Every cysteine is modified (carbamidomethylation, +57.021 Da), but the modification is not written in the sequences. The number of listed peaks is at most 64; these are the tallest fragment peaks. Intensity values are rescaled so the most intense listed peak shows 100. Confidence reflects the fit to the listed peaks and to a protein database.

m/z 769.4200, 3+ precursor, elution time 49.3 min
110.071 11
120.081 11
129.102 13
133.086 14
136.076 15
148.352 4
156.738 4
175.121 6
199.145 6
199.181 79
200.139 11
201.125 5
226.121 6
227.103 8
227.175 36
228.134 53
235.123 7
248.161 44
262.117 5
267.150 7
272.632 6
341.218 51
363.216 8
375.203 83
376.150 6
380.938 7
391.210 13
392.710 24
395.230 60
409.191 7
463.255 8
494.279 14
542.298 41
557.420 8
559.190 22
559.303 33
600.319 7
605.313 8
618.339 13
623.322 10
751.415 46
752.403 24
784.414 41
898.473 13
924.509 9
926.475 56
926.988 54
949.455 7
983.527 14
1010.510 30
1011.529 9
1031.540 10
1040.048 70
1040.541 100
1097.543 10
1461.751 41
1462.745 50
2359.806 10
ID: IINLGPVHPGPLSPEPQPMGVR with an M+1 precursor
Confidence: highly likely, 90%
Calculated mass: 2304.2413 Da
Taxon: Homo sapiens
Precursor neutral mass: 2305.238 Da (M+1 peak)
Assigned peaks: immonium H at 110.071, y(1) at 175.121, a(2) at 199.181, b(2) at 227.175, b(3) at 341.218, int GPVH at 391.210, y(7)^2 at 392.710, int PLSP at 395.230, y(5) at 559.303, y(7) at 784.414, y(18)^2 at 926.475, y(9) at 1010.510, y(20)-NH3^2 at 1031.540, y(20)^2 at 1040.048, y(20)^2 13C at 1040.541, y(10) at 1097.543, y(14) at 1461.751, y(14) 13C at 1462.745

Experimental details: Material from Homo sapiens was analysed. For digestion, trypsin was used. The peptide ions were fragmented by HCD.